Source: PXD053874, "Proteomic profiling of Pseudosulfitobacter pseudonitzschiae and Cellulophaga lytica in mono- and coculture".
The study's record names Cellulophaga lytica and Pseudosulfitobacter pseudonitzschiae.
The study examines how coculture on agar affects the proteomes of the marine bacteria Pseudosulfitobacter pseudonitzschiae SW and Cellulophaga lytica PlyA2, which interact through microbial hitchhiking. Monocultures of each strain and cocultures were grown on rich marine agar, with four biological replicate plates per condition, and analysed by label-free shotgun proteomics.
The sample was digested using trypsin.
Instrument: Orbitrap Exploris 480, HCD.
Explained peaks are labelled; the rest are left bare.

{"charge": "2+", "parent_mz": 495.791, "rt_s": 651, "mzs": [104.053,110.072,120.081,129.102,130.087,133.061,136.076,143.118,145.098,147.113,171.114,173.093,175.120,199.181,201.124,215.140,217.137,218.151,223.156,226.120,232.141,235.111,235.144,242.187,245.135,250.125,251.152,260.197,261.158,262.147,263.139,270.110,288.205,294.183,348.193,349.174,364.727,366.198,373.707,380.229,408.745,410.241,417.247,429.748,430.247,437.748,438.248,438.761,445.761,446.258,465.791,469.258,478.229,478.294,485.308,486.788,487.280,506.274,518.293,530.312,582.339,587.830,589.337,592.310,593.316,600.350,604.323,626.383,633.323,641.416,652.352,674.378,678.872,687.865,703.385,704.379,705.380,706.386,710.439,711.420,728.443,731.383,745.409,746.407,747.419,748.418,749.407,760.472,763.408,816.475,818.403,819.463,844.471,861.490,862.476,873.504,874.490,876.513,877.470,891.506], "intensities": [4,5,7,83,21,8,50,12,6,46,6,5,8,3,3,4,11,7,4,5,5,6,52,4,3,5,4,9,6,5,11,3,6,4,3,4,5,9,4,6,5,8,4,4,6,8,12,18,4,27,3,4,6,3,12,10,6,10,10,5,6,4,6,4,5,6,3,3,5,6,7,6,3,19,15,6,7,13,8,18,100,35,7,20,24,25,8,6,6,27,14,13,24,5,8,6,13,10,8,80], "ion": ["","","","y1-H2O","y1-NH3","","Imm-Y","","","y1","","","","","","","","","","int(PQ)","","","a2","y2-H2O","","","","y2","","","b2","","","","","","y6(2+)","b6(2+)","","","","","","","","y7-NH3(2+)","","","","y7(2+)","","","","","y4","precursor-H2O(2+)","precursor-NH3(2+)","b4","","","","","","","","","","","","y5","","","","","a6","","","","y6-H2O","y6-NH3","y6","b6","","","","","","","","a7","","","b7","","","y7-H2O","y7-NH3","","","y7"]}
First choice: VYSRPQLK
Chance of being right: 99%
Modified residues: none
Formula: C45H75N13O12
Calculated monoisotopic mass: 989.5658 Da
Share of listed intensity explained: 58%
Backbone bonds with an ion: 6 of 7
Protein match: Asparagine synthetase B (Celly_2289, F0RGB8)
Neutral mass: 989.567 Da
Residues whose order the peaks leave open: P5-Q6